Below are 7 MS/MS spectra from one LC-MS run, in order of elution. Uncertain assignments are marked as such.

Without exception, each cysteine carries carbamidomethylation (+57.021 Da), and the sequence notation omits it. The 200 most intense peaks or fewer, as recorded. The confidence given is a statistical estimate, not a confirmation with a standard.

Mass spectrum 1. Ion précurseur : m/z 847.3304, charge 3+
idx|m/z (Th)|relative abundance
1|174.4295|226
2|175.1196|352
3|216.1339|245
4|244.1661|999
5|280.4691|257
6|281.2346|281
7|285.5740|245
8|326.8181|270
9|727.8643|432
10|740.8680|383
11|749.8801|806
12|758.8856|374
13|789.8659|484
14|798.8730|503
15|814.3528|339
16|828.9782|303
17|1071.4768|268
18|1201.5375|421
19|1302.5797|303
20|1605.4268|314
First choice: no confident match

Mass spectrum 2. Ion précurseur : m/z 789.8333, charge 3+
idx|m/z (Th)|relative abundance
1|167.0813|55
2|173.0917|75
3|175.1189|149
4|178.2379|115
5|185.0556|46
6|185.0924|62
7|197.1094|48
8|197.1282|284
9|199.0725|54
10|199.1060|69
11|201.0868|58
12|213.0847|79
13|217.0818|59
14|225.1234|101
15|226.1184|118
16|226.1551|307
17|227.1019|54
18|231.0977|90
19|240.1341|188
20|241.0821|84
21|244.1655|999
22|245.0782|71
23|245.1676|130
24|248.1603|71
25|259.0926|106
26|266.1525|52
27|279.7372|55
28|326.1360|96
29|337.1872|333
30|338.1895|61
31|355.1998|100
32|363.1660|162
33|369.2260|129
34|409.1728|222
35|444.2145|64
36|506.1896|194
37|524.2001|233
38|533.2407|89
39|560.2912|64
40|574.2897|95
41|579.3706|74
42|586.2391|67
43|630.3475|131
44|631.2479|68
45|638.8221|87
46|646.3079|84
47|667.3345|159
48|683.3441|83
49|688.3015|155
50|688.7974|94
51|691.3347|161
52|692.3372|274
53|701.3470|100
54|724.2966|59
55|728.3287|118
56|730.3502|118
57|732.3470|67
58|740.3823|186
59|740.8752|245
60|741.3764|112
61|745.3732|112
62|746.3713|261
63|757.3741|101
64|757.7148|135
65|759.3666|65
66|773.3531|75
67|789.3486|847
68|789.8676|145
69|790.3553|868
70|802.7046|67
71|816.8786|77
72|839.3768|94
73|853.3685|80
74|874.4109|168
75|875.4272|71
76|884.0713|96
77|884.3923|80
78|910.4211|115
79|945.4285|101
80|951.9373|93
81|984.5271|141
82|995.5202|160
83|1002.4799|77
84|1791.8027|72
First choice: unknown

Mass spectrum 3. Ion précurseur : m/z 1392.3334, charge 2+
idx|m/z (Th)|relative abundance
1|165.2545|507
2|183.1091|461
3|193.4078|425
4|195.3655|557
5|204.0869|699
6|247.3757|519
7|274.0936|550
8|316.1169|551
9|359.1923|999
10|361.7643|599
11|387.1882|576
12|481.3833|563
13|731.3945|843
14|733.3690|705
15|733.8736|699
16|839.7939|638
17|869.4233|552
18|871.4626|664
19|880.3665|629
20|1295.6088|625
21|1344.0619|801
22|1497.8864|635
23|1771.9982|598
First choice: unassigned

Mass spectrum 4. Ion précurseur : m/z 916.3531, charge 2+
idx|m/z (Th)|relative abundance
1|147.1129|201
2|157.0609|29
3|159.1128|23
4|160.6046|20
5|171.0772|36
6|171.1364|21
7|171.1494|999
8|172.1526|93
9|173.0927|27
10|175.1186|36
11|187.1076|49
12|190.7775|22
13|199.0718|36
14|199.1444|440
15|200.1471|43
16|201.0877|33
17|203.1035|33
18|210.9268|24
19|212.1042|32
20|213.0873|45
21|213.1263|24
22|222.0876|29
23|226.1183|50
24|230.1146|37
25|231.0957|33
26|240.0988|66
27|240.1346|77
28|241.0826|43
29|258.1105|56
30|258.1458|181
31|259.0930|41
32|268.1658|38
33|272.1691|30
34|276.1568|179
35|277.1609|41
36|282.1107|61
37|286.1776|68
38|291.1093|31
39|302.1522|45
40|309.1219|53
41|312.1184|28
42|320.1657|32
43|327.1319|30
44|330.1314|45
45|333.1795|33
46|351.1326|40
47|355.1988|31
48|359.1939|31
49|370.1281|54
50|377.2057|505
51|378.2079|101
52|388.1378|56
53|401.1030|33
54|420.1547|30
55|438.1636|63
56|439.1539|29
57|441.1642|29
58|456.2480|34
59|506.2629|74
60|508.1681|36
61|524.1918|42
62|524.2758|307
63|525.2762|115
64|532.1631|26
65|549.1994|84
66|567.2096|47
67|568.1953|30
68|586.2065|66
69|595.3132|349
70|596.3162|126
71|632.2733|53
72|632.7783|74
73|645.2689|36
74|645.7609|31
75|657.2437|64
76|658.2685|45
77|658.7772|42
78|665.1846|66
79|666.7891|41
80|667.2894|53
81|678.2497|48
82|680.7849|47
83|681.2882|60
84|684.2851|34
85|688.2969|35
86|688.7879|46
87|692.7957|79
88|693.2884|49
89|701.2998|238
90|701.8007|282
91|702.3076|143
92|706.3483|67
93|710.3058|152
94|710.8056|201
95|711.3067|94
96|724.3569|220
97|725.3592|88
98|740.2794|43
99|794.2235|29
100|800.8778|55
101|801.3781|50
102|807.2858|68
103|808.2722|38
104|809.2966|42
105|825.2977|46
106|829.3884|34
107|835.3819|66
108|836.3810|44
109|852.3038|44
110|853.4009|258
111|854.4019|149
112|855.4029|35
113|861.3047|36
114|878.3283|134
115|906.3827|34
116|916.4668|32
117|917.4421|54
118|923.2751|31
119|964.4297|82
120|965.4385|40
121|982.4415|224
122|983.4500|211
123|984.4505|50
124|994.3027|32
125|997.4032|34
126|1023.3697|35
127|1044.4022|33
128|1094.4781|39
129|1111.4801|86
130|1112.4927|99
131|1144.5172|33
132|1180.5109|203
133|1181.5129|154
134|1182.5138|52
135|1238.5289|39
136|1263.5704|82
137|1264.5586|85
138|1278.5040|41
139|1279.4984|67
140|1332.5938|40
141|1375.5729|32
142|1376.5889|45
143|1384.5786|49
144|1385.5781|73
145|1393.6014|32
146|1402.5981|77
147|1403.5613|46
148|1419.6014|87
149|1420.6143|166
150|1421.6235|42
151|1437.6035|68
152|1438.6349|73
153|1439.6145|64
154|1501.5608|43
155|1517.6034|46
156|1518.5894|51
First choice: VVSS[Phospho]TS[Phospho]EEEEAFTEK
Estimated confidence: 70%
Alternatives: VVSST[Phospho]S[Phospho]EEEEAFTEK [20%]; VVS[Phospho]STS[Phospho]EEEEAFTEK [10%]
Labelled peaks (best match): [(171.1494, "a2"), (377.2057, "y3"), (199.1444, "b2"), (595.3132, "y5"), (524.2758, "y4"), (853.4009, "y7"), (982.4415, "y8"), (724.3569, "y6"), (983.4500, "y8+i"), (1180.5109, "y10-98"), (147.1129, "y1"), (258.1458, "y2-18"), (276.1568, "y2"), (1181.5129, "y10-98+i"), (854.4019, "y7+i"), (596.3162, "y5+i"), (525.2762, "y4+i"), (378.2079, "y3+i"), (1112.4927, "y9+i"), (172.1526, "a2+i"), (725.3592, "y6+i"), (1111.4801, "y9"), (964.4297, "y8-18"), (506.2629, "y4-18"), (286.1776, "b3"), (706.3483, "y6-18"), (835.3819, "y7-18"), (388.1378, "EEE internal"), (370.1281, "EEE-18 internal"), (1182.5138, "y10-98+2i"), (984.4505, "y8+2i"), (187.1076, "VS internal"), (330.1314, "EEA internal"), (836.3810, "y7-18+i"), (200.1471, "b2+i"), (241.0826, "EE-18 internal"), (1278.5040, "y10"), (259.0930, "EE internal"), (277.1609, "y2+i"), (965.4385, "y8-18+i"), (808.2722, "y13-18^2"), (268.1658, "b3-18"), (855.4029, "y7+2i"), (456.2480, "b5-98"), (201.0877, "EA internal"), (355.1988, "b4-98"), (359.1939, "y3-18"), (312.1184, "EEA-18 internal"), (173.0927, "EA-28 internal"), (159.1128, "VS-28 internal")]

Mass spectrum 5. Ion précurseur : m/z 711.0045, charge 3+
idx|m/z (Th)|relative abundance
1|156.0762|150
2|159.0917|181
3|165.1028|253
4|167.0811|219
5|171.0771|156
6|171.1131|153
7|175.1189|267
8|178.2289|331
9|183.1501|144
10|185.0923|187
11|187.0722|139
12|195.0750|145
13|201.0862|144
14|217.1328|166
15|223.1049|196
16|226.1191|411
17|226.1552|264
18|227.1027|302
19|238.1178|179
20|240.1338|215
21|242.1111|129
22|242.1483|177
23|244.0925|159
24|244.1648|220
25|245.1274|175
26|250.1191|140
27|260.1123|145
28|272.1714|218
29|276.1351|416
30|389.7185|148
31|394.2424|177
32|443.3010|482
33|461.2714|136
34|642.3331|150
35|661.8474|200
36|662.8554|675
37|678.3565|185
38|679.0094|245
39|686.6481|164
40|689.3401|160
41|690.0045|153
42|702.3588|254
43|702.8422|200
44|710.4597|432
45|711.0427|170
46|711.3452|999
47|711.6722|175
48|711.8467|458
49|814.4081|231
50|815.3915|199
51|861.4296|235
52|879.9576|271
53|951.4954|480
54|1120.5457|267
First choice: EAPAGGSGDGLSSPSPLEYSPR
Estimated confidence: 45%
Labelled peaks: [(175.1189, "y1"), (861.4296, "y7"), (272.1714, "y2"), (201.0862, "b2")]

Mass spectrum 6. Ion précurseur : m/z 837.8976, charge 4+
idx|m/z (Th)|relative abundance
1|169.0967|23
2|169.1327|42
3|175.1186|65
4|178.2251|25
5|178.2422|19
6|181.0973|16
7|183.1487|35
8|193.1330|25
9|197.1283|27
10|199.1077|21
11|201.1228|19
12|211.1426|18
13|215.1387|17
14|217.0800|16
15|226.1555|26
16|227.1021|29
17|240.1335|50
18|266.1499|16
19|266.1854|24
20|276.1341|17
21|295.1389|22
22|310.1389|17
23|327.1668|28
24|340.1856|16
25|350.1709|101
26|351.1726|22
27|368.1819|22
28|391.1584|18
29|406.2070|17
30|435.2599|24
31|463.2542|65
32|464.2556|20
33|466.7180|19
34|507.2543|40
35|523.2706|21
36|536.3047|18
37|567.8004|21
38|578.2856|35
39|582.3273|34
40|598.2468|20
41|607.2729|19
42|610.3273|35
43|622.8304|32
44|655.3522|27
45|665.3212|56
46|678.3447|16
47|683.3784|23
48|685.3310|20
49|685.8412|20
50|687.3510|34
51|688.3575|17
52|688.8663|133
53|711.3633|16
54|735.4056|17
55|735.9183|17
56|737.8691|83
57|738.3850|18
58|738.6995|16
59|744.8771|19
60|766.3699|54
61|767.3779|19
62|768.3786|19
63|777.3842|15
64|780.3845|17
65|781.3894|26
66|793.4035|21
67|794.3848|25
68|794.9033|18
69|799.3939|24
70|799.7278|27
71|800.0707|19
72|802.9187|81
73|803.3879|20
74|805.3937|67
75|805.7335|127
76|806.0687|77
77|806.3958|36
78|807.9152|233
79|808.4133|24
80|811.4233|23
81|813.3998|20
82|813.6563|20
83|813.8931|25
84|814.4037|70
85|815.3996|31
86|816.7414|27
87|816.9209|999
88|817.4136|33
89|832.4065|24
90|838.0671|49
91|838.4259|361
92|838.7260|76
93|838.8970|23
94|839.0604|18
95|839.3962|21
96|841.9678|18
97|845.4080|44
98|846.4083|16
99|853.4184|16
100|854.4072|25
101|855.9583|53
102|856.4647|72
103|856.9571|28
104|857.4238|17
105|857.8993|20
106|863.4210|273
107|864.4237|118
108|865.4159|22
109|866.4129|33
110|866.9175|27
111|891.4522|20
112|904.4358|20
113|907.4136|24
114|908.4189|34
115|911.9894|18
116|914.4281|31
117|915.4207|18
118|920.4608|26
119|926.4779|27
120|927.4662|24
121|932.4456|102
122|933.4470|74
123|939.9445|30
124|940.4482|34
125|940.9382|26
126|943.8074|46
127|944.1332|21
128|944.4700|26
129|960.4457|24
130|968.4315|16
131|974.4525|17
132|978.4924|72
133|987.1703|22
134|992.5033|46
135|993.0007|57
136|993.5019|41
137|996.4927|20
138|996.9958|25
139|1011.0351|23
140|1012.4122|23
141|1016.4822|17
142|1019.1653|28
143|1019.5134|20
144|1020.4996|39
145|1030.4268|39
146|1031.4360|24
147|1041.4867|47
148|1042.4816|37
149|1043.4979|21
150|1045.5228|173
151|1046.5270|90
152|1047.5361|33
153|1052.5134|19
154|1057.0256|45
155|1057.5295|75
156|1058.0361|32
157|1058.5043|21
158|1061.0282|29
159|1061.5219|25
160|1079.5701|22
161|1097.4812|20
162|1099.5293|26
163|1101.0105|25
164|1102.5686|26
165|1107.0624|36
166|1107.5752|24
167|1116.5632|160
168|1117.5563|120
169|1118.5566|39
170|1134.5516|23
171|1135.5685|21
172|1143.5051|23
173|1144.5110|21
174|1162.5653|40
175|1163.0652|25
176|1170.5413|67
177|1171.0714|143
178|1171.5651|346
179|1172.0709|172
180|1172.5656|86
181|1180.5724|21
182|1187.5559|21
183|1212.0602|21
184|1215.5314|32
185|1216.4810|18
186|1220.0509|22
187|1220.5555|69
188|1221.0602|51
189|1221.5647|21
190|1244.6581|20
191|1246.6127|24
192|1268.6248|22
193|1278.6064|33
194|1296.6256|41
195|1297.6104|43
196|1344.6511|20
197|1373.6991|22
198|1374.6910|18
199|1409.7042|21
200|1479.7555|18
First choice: no reliable match

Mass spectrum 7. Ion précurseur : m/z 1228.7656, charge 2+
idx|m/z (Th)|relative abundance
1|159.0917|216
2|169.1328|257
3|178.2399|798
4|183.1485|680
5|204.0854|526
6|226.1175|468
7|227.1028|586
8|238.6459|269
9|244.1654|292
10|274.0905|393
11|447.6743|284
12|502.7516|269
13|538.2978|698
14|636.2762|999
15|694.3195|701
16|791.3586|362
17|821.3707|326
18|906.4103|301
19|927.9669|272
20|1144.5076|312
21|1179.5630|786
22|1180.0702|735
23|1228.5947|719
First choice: no reliable match

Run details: Organism of origin: Mus musculus. Sample details: strain: C57; material: sensorimotor cortex homogenate; treatment: alpha-synuclein preformed fibrils; time: 3 months post-injection; extract: phosphopeptide enrichment (PolyMAC). Cleavage enzyme: trypsin. The instrument was Orbitrap Fusion Lumos, and the fragmentation method was HCD.